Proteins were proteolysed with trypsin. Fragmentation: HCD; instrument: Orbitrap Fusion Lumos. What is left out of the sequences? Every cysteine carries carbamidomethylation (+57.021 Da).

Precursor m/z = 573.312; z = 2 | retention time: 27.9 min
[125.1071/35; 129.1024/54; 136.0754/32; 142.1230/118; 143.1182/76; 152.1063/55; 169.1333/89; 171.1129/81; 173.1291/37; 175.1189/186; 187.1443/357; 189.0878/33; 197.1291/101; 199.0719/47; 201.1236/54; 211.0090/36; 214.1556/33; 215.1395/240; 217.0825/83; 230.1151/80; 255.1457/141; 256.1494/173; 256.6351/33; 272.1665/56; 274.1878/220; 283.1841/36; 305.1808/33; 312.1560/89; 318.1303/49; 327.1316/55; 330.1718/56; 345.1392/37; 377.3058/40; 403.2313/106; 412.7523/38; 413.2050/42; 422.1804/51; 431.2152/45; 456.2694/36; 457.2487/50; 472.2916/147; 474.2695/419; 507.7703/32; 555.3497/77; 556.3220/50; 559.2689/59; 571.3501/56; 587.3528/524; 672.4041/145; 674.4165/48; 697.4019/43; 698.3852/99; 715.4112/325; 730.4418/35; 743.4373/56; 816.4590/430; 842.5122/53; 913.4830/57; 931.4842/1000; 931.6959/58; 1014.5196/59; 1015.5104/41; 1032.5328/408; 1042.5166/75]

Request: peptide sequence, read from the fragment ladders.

From precursor m/z 573.312 and charge 2+, the neutral mass comes to 1144.609 Da.

Start at 19.018 (water plus a proton) and follow the y series from the C-terminus:
y1 175.1189: +156.1011 = R
y2 274.1878: +99.0689 = V
y3 403.2313: +129.0435 = E
y4 474.2695: +71.0382 = A
y5 587.3528: +113.0833 = L/I
y6 715.4112: +128.0584 = Q
y7 816.4590: +101.0478 = T
y8 931.4842: +115.0252 = D
y9 1032.5328: +101.0486 = T
Intact peptide (MH+) less the final y ion: 113.08 = L/I

b fragments, read from the N-terminus, starting with one proton (1.007):
b2 215.1395: +214.1322 = possibly L/I + T (order not shown)
b4 431.2152: +216.0757 = possibly D + T, or E + S (order not shown)
b5 559.2689: +128.0537 = Q

Match: LTDTQLAEVR, calculated mass 1144.609 Da. The masses do not tell L from I, so that choice is not read from the ladders.

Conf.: 0.99
Assigned peaks:
| m/z | ion |
|---|---|
| 175.1189 | y1 |
| 274.1878 | y2 |
| 403.2313 | y3 |
| 474.2695 | y4 |
| 587.3528 | y5 |
| 715.4112 | y6 |
| 816.4590 | y7 |
| 931.4842 | y8 |
| 1032.5328 | y9 |
| 215.1395 | b2 |
| 431.2152 | b4 |
| 559.2689 | b5 |
| 697.4019 | y6-H2O |
| 698.3852 | y6-NH3 |
| 913.4830 | y8-H2O |
| 1014.5196 | y9-H2O |
| 1015.5104 | y9-NH3 |
| 507.7703 | y9-H2O++ |
| 197.1291 | b2-H2O |
| 312.1560 | b3-H2O |
| 413.2050 | b4-H2O |
| 187.1443 | a2 |
| 189.0878 | int TD-CO |
| 199.0719 | int TD-H2O |
| 217.0825 | int TD |
| 230.1151 | int TQ |
| 318.1303 | int TDT |
| 327.1316 | int DTQ-H2O |
| 345.1392 | int DTQ |